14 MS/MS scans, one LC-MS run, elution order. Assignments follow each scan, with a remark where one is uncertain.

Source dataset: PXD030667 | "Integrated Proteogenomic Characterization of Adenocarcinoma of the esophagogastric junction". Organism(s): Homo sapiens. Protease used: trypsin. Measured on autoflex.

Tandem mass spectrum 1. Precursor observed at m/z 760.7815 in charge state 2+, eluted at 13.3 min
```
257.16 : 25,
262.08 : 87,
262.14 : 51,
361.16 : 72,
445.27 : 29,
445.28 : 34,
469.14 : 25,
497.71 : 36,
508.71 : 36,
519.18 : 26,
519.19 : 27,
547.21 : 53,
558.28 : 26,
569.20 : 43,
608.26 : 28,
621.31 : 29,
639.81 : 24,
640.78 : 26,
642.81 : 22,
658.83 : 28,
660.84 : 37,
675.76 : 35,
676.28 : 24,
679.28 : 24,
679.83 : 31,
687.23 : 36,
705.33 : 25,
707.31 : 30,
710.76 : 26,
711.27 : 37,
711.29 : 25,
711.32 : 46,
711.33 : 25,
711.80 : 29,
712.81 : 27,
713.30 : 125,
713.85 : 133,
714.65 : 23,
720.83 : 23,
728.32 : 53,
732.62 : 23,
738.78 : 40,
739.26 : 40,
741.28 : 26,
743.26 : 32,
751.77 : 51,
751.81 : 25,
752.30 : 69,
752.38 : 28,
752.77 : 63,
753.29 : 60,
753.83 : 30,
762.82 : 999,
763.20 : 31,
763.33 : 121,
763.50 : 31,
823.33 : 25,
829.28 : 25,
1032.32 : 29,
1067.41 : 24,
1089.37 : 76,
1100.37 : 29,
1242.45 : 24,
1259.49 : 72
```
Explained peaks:
262.14 → y2 +DK
687.23 → y5 +E(+21.98)NC(+57.02)
1089.37 → y9
1259.49 → y11 +VA
262.08 → b2 +TC(+57.02)
361.16 → b3 +V
547.21 → b5 +AD
519.19 → y4-NH3
1242.45 → y11-NH3
751.77 → parent-H2O^2+
Suggested sequence: TC(+57.02)VADESAENC(+57.02)DK + a sodium ion in place of a proton (+21.982 Da) (site open) 90%
Taxon: Homo sapiens

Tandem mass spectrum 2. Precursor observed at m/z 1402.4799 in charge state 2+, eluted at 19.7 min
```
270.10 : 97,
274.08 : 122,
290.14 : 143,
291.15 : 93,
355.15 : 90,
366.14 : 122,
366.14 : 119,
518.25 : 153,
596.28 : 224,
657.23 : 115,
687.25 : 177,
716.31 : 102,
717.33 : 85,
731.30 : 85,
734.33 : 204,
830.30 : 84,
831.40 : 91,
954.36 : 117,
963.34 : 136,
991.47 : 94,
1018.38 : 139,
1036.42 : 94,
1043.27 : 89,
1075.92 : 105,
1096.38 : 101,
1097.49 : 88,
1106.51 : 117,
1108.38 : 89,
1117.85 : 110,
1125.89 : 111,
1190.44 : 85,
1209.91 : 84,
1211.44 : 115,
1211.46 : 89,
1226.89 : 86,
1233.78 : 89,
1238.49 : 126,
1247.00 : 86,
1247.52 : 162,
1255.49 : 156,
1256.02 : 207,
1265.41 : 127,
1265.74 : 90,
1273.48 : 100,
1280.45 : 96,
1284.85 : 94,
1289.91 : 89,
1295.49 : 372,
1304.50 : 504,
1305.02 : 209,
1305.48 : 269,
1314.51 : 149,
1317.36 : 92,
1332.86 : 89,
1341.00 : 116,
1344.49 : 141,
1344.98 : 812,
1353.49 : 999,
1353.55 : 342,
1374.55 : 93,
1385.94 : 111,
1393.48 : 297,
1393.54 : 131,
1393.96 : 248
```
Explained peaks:
290.14 → y2 +DR
518.25 → y4 +ID
734.33 → y6 +TD
991.47 → y8 +KE
1106.51 → y9 +D
1273.48 → y10 +S(+79.97)
1374.55 → y11 +T
687.25 → b8
1255.49 → y10-H2O
1096.38 → y18-H3PO4^2+
1353.49 → parent-H3PO4^2+
1393.48 → parent-H2O^2+
1393.96 → parent-NH3^2+
Suggested sequence: EGEAAGGDHET(+79.97)ES(+79.97)TS(+79.97)DKETDIDDR 45%; else EGEAAGGDHETES(+79.97)T(+79.97)S(+79.97)DKETDIDDR 15%; else EGEAAGGDHET(+79.97)EST(+79.97)S(+79.97)DKETDIDDR 10%; else EGEAAGGDHET(+79.97)ES(+79.97)T(+79.97)SDKETDIDDR 5%

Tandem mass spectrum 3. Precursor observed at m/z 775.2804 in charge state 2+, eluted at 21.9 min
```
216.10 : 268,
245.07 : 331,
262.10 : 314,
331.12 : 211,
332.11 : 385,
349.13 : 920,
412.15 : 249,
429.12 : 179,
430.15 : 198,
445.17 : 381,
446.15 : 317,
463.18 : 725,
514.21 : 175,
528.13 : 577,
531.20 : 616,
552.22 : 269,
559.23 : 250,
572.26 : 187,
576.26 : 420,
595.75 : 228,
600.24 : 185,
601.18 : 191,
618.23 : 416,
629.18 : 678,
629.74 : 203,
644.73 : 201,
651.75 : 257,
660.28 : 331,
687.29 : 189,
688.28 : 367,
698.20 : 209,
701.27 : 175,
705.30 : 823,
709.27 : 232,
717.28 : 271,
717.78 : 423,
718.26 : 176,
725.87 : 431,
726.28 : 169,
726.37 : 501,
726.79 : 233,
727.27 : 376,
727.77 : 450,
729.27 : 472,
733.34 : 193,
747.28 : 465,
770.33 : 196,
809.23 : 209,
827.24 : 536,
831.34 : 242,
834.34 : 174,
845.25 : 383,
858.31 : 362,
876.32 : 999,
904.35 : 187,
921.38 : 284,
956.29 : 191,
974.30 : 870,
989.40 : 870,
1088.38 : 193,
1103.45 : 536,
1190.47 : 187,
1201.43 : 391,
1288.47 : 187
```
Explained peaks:
262.10 → y2 +QD
349.13 → y3 +S
463.18 → y4 +N
576.26 → y5 +L
705.30 → y6 +E
834.34 → y7 +E
921.38 → y8 +S
528.13 → b5
629.18 → b6 +T
845.25 → b8 +SE
974.30 → b9 +E
1201.43 → b11 +LN
1288.47 → b12 +S
245.07 → y2-NH3
331.12 → y3-H2O
332.11 → y3-NH3
445.17 → y4-H2O
446.15 → y4-NH3
559.23 → y5-NH3
687.29 → y6-H2O
688.28 → y6-NH3
904.35 → y8-NH3
430.15 → b5-H3PO4
531.20 → b6-H3PO4
618.23 → b7-H3PO4
698.20 → b7-H2O
747.28 → b8-H3PO4
827.24 → b8-H2O
876.32 → b9-H3PO4
956.29 → b9-H2O
989.40 → b10-H3PO4
1103.45 → b11-H3PO4
1190.47 → b12-H3PO4
601.18 → a6
216.10 → internal-SQ
Suggested sequence: S(+79.97)ASSDTSEELNSQD 75%; else SASS(+79.97)DTSEELNSQD 15%; else SAS(+79.97)SDTSEELNSQD 10%
Taxon: Homo sapiens

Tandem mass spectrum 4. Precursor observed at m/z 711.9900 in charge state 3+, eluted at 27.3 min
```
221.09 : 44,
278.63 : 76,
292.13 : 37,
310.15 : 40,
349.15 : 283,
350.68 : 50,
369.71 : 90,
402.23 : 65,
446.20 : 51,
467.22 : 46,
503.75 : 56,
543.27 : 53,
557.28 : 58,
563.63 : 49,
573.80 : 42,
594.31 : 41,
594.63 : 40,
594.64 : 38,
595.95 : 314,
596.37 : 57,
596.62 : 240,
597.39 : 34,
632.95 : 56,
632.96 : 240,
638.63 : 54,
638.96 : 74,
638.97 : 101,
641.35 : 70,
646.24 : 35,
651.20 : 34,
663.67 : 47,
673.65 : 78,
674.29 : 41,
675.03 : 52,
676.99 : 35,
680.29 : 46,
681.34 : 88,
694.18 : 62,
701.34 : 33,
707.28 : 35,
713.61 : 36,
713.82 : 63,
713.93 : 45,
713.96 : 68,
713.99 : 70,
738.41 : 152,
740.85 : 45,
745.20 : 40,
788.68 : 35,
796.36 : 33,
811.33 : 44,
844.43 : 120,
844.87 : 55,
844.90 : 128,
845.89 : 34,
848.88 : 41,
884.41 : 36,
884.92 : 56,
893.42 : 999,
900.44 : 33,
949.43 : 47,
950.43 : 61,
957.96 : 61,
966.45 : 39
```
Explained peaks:
402.23 → y4
641.35 → y7 +PAA
738.41 → y8 +P
369.71 → y8^2+
796.36 → y16^2+
893.42 → y18^2+ +PP
595.95 → y18^3+
638.63 → y19^3+ +Q
221.09 → b2 +GY
349.15 → b3 +Q
446.20 → b4 +P
844.43 → y18-H3PO4^2+
884.41 → y18-H2O^2+
543.27 → internal-PPNPH
638.97 → y19^3+ M+1
Suggested sequence: GYQPPNPHPGPSS(+79.97)PPAAPASK 70%; else GYQPPNPHPGPS(+79.97)SPPAAPASK 20%
Taxon: Homo sapiens

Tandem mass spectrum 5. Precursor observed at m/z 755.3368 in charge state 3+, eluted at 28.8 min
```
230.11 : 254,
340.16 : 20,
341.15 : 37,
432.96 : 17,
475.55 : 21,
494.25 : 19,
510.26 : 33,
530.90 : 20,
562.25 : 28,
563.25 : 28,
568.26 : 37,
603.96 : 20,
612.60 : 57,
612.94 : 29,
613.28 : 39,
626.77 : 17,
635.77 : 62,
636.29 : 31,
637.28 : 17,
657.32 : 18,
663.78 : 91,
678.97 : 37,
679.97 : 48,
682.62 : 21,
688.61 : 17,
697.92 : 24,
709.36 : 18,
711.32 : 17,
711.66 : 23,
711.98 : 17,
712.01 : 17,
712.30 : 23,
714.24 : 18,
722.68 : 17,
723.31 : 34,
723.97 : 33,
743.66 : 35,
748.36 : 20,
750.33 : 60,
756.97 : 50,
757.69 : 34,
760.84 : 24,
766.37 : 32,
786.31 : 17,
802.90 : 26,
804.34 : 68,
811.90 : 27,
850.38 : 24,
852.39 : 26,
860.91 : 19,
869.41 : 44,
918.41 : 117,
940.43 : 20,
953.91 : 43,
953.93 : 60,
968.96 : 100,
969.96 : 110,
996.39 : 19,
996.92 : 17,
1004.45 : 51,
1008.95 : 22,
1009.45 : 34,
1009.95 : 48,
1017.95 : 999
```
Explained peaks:
230.11 → y2 +PN
657.32 → y6
663.78 → b11^2+
712.30 → b12^2+ +P
760.84 → b13^2+ +P
804.34 → b14^2+ +S
860.91 → b15^2+ +L
918.41 → b16^2+ +D
953.93 → b17^2+ +A
1017.95 → b18^2+ +Q
340.16 → y3-H2O
341.15 → y3-NH3
626.77 → b10-NH3^2+
811.90 → b15-H3PO4^2+
852.39 → b15-NH3^2+
869.41 → b16-H3PO4^2+
968.96 → b18-H3PO4^2+
1008.95 → b18-H2O^2+
1009.45 → b18-NH3^2+
722.68 → parent-H3PO4^3+
1009.95 → b18-NH3^2+ M+1
Suggested sequence: RQLSHDHES(+79.97)VGPPSLDAQPN 55%; else RQLS(+79.97)HDHESVGPPSLDAQPN 30%
Taxon: Homo sapiens

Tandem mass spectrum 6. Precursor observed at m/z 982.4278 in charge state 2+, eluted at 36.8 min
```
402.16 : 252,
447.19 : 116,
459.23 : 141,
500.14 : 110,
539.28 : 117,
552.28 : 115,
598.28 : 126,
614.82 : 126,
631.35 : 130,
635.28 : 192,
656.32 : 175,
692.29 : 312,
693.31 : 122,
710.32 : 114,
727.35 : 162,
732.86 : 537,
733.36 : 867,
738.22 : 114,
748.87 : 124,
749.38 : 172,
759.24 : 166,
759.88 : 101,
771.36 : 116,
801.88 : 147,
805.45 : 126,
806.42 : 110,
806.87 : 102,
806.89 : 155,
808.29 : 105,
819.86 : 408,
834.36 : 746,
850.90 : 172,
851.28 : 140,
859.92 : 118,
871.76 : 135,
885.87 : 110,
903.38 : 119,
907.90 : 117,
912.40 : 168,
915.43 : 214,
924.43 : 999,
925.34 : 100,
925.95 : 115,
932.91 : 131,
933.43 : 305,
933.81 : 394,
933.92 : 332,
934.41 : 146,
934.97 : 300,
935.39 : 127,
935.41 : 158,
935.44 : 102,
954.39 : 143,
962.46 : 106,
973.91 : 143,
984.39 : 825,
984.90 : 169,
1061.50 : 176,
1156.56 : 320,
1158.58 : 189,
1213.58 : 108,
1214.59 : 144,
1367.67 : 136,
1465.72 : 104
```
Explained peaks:
834.36 → y8
962.46 → y9 +K
1156.56 → y11 +PP
1213.58 → y12 +G
1367.67 → y14 +PG
732.86 → y15^2+ +P
903.38 → y18^2+ +SSS(+79.97)
500.14 → b5
808.29 → b9
806.87 → b17^2+
907.90 → b19^2+ +DS
447.19 → y4-H2O
402.16 → b5-H3PO4
984.39 → b11-H2O
933.43 → parent-H3PO4^2+
973.91 → parent-NH3^2+
598.28 → internal-PGSQLD
733.36 → y15^2+ M+1
1214.59 → y12 M+1
Suggested sequence: TGSSS(+79.97)PPGGPPKPGSQLDSM 55%; else TGSS(+79.97)SPPGGPPKPGSQLDSM 20%; else TGS(+79.97)SSPPGGPPKPGSQLDSM 10%
Taxon: Homo sapiens

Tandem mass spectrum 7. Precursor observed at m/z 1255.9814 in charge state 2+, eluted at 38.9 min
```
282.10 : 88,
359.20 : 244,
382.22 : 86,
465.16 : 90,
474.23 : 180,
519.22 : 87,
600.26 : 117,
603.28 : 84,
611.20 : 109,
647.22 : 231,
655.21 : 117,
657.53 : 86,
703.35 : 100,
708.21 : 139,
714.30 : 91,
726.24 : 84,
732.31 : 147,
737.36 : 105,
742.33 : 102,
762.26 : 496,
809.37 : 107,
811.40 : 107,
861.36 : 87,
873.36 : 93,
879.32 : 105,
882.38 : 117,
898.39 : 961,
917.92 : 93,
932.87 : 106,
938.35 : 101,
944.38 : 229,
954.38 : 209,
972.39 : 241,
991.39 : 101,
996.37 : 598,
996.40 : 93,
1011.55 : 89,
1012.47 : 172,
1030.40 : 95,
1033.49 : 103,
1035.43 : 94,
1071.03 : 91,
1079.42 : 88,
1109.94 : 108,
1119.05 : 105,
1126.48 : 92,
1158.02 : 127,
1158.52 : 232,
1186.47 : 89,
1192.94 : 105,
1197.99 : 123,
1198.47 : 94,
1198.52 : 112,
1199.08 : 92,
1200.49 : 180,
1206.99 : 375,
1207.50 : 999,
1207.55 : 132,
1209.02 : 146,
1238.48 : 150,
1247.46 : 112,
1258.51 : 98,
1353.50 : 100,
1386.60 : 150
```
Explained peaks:
359.20 → y3 +SPR
474.23 → y4 +D
603.28 → y5 +E
732.31 → y6 +E
996.37 → y8 +PS(+79.97)
1353.50 → y11 +EDL
932.87 → y16^2+
647.22 → b8
762.26 → b9 +D
972.39 → b11 +PL
714.30 → y6-H2O
898.39 → y8-H3PO4
1126.48 → y10-H3PO4
954.38 → b11-H2O
1206.99 → parent-H3PO4^2+
1247.46 → parent-NH3^2+
1207.50 → parent-H3PO4^2+ M+1
Suggested sequence: GGGSSGEDDPLGEEDLPS(+79.97)EEDSPR 90%
Formula: C96H148N27O50P
Matched intensity: 50%
Taxon: Homo sapiens

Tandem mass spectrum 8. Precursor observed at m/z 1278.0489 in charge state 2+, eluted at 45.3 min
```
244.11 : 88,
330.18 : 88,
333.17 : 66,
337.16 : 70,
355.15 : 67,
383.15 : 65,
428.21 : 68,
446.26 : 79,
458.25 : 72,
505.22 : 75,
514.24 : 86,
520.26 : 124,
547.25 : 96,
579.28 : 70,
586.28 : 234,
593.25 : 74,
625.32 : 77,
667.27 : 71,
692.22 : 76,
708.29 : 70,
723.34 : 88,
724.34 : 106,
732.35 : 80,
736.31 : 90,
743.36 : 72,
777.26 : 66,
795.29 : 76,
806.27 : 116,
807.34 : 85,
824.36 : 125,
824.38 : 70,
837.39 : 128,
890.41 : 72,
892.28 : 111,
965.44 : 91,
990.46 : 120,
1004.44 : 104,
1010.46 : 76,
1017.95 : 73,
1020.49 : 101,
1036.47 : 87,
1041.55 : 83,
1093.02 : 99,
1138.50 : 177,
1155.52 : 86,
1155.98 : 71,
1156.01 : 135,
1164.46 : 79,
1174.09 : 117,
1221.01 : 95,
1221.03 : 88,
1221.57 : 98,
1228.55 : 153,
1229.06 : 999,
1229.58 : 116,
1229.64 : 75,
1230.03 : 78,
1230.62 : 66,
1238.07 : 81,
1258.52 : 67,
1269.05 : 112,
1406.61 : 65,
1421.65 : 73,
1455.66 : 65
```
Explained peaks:
586.28 → y4
723.34 → y5 +H
837.39 → y6 +N
965.44 → y7 +Q
1036.47 → y8 +A
1093.02 → y18^2+
892.28 → b7
547.25 → b5-H3PO4
1004.44 → b9-H3PO4
1155.52 → b20-H3PO4^2+
1228.55 → parent-H3PO4^2+
1269.05 → parent-NH3^2+
724.34 → y5 M+1
1229.06 → parent-H3PO4^2+ M+1
Suggested sequence: S(+79.97)SDKFC(+57.02)SPISSELAQNHEFYK selected as M+1 65%; else SS(+79.97)DKFC(+57.02)SPISSELAQNHEFYK selected as M+1 20%; else SSDKFC(+57.02)S(+79.97)PISSELAQNHEFYK selected as M+1 10%
Taxon: Homo sapiens

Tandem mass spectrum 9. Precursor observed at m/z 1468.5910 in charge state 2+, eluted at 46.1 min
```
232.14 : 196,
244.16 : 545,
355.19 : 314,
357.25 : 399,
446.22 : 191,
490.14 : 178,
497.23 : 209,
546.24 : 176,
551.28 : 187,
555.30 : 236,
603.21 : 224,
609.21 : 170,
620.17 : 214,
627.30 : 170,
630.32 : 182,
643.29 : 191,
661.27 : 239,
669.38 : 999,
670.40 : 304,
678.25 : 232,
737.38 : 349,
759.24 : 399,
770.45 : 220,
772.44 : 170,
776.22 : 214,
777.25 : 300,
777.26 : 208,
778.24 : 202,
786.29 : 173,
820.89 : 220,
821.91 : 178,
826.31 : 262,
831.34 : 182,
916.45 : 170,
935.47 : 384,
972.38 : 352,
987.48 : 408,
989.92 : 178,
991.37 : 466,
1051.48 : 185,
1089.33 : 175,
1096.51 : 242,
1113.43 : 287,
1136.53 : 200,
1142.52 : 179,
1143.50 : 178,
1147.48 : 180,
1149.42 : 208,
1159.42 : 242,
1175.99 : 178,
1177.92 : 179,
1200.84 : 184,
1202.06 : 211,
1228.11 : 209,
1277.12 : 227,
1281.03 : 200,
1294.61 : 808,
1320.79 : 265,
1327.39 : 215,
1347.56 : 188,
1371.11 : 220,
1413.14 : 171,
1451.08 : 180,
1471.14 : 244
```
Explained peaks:
244.16 → y2 +PK
357.25 → y3 +L
669.38 → y6 +PQS
770.45 → y7 +T
987.48 → y9 +GC(+57.02)
1294.61 → y12 +GSY
620.17 → b5
555.30 → y5-NH3
355.19 → b4-H3PO4
776.22 → b7-H3PO4
1327.39 → b12-H2O
Suggested sequence: T(+79.97)ASIS(+79.97)SS(+79.97)PSEGTPTVGSYGC(+57.02)TPQSLPK 30%; else T(+79.97)ASISS(+79.97)S(+79.97)PSEGTPTVGSYGC(+57.02)TPQSLPK 10%; else T(+79.97)ASIS(+79.97)SSPSEGT(+79.97)PTVGSYGC(+57.02)TPQSLPK 10%; else T(+79.97)ASIS(+79.97)S(+79.97)SPSEGTPTVGSYGC(+57.02)TPQSLPK 10%

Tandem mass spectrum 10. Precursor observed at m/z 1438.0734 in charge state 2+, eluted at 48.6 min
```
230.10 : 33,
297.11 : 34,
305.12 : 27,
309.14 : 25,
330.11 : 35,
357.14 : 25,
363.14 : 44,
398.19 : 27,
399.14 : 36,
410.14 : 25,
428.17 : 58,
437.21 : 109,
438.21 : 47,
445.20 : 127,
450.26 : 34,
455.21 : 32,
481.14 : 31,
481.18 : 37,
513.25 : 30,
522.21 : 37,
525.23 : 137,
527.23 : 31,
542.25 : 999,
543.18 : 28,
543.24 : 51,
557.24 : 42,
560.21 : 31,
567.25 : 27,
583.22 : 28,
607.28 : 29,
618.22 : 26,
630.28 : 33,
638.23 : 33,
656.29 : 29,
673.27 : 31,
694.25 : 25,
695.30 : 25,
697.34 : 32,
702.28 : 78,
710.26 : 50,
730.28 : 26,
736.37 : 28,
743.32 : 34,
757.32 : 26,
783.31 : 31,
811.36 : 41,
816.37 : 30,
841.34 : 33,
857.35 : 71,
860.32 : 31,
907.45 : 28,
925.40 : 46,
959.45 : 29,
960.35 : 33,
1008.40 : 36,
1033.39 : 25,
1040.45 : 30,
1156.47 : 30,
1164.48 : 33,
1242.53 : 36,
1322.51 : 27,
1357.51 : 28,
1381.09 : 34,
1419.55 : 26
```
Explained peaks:
445.20 → y5
542.25 → y6 +P
702.28 → y7 +C(+57.02)
543.24 → b6
743.32 → b8 +EA
857.35 → b10 +GG
428.17 → y5-NH3
1419.55 → y13-H3PO4
525.23 → b6-H2O
437.21 → internal-PPGNA
Suggested sequence: DGAELGEAGGSTPNTVT(+79.97)M(+15.99)EMQC(+57.02)PPGNAS selected as M+1 35%; else DGAELGEAGGST(+79.97)PNTVTM(+15.99)EMQC(+57.02)PPGNAS selected as M+1 25%; else DGAELGEAGGSTPNT(+79.97)VTM(+15.99)EMQC(+57.02)PPGNAS selected as M+1 15%; else DGAELGEAGGS(+79.97)TPNTVTMEM(+15.99)QC(+57.02)PPGNAS selected as M+1 5%
Taxon: Homo sapiens

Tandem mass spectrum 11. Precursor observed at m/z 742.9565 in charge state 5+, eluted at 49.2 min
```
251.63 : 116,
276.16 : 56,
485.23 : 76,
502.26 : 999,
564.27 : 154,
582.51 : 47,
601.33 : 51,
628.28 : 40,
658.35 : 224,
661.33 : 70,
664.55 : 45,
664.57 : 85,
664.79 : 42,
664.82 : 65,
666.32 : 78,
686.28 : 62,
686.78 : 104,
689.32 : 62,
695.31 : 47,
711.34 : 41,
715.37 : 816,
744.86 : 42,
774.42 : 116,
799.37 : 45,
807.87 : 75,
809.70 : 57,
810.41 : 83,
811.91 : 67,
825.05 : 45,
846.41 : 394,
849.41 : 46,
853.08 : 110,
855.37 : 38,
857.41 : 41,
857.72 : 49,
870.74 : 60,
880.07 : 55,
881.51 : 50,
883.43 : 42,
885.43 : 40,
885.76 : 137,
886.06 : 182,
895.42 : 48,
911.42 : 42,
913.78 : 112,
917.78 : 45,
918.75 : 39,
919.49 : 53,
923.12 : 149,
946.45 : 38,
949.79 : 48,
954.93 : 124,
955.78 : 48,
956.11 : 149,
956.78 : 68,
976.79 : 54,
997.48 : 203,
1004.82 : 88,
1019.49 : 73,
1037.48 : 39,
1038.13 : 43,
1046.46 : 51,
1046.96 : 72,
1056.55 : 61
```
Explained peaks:
276.16 → y2 +TR
502.26 → y4 +PE
251.63 → y4^2+
601.33 → y5 +V
658.35 → y6 +G
715.37 → y7 +G
846.41 → y8 +M
1056.55 → y10 +PL
810.41 → y15^2+
911.42 → y26^3+
1046.46 → b21^2+
955.78 → b28^3+
1037.48 → b31^3+ +MGG
881.51 → b10-H3PO4
997.48 → b21-H3PO4^2+
564.27 → internal-PHVTE
661.33 → internal-PHVTEP
956.11 → b28^3+ M+1
1046.96 → b21^2+ M+1
Suggested sequence: ISAGS(+79.97)LGSLLGHHHGQGAESDPHVTEPLMGGVPETR 30%; else ISAGSLGS(+79.97)LLGHHHGQGAESDPHVTEPLMGGVPETR 25%; else IS(+79.97)AGSLGSLLGHHHGQGAESDPHVTEPLMGGVPETR 20%; else ISAGSLGSLLGHHHGQGAES(+79.97)DPHVTEPLMGGVPETR 15%
Taxon: Homo sapiens

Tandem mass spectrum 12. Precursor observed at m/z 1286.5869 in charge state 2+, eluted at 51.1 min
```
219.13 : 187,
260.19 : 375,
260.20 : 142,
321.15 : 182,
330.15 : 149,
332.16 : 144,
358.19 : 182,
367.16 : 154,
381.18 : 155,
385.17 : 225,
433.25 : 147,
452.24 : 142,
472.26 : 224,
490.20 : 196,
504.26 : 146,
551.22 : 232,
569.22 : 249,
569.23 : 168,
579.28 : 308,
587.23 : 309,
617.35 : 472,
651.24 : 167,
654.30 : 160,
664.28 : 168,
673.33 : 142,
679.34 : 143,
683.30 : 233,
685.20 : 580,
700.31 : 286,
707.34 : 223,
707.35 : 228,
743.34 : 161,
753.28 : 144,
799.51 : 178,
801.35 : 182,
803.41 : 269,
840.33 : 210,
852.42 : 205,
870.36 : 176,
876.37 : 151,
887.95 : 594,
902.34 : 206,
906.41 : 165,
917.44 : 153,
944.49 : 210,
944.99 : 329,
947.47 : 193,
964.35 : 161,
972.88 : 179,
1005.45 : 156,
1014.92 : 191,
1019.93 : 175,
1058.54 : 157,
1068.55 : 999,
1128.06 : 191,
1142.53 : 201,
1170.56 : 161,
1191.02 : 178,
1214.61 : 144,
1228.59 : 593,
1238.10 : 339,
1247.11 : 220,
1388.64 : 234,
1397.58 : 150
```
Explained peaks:
260.20 → y2 +LK
504.26 → y4 +ED
617.35 → y5 +I
803.41 → y7 +AD
1068.55 → y10 +PPA
887.95 → y17^2+
944.49 → y18^2+ +L
1058.54 → y20^2+ +LD
685.20 → b6
801.35 → b15^2+
358.19 → y3-NH3
587.23 → b6-H3PO4
700.31 → b7-H3PO4
876.37 → b17-H2O^2+
Suggested sequence: S(+79.97)DSSLDLPTVSGQHPPAADIEDLK 80%; else SDSS(+79.97)LDLPTVSGQHPPAADIEDLK 5%
Taxon: Homo sapiens

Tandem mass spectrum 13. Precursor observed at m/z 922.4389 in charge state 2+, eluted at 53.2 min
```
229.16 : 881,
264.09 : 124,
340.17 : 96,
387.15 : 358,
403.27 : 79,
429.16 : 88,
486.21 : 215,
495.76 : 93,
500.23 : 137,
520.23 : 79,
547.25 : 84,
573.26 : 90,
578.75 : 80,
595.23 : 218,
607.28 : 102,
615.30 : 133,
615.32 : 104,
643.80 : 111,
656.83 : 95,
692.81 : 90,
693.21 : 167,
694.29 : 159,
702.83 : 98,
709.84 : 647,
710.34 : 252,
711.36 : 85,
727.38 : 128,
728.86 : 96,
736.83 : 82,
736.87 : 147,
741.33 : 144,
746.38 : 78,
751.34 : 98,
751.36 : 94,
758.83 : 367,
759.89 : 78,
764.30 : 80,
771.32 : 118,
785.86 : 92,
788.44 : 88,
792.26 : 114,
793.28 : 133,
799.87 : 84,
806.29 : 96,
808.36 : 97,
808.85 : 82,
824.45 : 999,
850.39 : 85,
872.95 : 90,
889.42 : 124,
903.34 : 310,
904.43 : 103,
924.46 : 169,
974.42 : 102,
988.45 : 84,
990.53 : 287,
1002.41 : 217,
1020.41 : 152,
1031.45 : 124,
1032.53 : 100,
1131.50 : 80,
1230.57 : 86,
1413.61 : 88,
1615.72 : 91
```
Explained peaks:
229.16 → y2 +PL
1020.41 → y9
1230.57 → y11 +PL
387.15 → b4
486.21 → b5 +V
711.36 → b7 +KP
824.45 → b8 +L
758.83 → b14^2+
1615.72 → b15 +V
808.36 → b15^2+
1002.41 → y9-H2O
990.53 → b10-H3PO4
495.76 → b10-H3PO4^2+
692.81 → b13-NH3^2+
709.84 → b14-H3PO4^2+
429.16 → internal-PDTD
693.21 → internal-PS(+79.97)PDTD
Suggested sequence: SPSDVKPLPS(+79.97)PDTDVPL 95%
Formula: C78H127N18O31P
Matched intensity: 48%
Taxon: Homo sapiens

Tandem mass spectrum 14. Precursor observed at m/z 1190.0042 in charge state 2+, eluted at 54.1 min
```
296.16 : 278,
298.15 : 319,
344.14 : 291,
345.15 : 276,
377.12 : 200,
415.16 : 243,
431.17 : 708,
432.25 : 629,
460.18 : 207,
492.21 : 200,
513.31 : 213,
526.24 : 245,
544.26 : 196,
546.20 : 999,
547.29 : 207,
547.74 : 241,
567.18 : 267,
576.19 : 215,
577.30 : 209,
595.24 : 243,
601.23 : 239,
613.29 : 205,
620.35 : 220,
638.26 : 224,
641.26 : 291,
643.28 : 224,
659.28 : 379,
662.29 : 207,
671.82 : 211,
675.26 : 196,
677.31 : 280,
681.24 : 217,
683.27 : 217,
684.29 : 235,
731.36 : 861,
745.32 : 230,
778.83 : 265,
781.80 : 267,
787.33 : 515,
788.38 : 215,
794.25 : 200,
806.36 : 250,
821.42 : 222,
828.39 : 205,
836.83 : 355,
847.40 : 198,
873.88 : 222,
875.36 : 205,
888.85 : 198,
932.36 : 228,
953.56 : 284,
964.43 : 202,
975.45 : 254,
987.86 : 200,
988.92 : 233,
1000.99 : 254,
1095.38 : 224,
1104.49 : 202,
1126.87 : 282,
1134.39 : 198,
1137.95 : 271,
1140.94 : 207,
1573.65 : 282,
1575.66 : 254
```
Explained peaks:
432.25 → y4
547.29 → y5 +N(+0.98)
731.36 → y7 +PS
975.45 → y9 +ED
1104.49 → y10 +E
1573.65 → y14
787.33 → y14^2+
431.17 → b4
546.20 → b5 +D
659.28 → b6 +L
806.36 → b7 +F
828.39 → y8-H2O
778.83 → y14-NH3^2+
298.15 → b3-H2O
Suggested sequence: DSLDDLFPNEEEEDPSN(+0.98)GLSR 90%
Formula: C98H147N25O44
Matched intensity: 34%
Taxon: Homo sapiens